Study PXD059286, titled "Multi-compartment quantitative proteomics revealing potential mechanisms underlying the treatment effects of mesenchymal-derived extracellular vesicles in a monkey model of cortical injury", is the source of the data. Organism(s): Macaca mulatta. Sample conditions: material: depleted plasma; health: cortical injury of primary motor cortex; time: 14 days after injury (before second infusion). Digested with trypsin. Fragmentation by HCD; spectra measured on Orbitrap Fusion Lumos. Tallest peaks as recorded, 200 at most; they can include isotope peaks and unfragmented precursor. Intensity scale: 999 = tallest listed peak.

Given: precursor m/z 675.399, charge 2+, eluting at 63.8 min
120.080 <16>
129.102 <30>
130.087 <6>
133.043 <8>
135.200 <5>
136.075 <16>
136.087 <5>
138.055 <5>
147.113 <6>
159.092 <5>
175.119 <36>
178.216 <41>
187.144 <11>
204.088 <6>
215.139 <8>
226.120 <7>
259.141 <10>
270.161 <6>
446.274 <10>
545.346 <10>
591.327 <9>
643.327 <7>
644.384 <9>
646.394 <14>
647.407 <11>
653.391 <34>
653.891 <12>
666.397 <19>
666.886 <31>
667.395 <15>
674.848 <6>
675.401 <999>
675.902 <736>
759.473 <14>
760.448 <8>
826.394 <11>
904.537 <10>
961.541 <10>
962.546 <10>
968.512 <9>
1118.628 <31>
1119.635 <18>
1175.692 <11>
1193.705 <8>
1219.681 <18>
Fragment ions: 175.119 y1 +R, 446.274 y4 +GLT, 545.346 y5 +V, 646.394 y6 +T, 759.473 y7 +L, 215.139 b2 +IT, 591.327 b5 +GYR, 904.537 b8 +LTV, 961.541 b9 +G, 1175.692 b11 +LT, 259.141 y2-17, 1118.628 y10-17, 1219.681 y11-17, 187.144 a2, 666.397 precursor-18^2+, 666.886 precursor-17^2+, 675.401 precursor^2+, 136.075 immonium Y, 675.902 precursor^2+ isotope, 962.546 b9 isotope, 1119.635 y10-17 isotope
Peptide: ITGYRLTVGLTR
Chance of being right: 99%
Formula: C60H104N18O17 | Cleavages seen: 7 of 11 | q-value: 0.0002 | Protein match: Fibronectin (FN1, G7N8U7) | Precursor neutral mass: 1348.783 Da | Stretches of unproven order: I1-T2, G3-R5, L10-T11